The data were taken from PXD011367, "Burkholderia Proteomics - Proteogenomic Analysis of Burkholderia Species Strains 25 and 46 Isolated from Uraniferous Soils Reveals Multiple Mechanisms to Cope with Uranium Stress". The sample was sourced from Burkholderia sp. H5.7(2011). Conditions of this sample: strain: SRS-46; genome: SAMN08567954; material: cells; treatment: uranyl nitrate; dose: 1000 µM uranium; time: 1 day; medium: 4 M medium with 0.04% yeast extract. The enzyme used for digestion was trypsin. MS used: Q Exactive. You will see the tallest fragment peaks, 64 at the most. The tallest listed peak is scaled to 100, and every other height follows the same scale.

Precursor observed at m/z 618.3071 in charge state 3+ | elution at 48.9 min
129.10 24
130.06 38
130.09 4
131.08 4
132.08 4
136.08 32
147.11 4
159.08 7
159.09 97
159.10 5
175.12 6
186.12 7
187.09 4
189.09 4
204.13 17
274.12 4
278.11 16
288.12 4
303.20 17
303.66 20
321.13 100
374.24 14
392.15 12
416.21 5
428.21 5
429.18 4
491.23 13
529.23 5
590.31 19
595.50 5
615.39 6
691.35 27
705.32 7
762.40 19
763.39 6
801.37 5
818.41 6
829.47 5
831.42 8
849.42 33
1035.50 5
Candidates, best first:
#1 YNNVVDIWSATSEAVGK | 0.99
PTMs: none | Precursor mass error: -0.4 ppm | Cleavages seen: 13 of 16 | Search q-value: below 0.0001 | Precursor neutral mass: 1851.899 Da
Matched peaks:
* 147.11 = y1
* 204.13 = y2
* 303.20 = y3
* 374.24 = y4
* 590.31 = y6
* 691.35 = y7
* 762.40 = y8
* 849.42 = y9
* 1035.50 = y10
* 278.11 = b2
* 392.15 = b3
* 491.23 = b4
* 705.32 = b6
* 818.41 = b7
* 129.10 = y1-H2O
* 130.09 = y1-NH3
* 186.12 = y2-H2O
* 831.42 = y9-H2O
* 416.21 = y9-H2O++
* 801.37 = b7-NH3
* 131.08 = internal SA-CO
* 159.08 = internal SA
* 189.09 = internal TS
* 288.12 = internal SEA
* 428.21 = internal NVVD
* 136.08 = imm(Y)
* 159.09 = imm(W)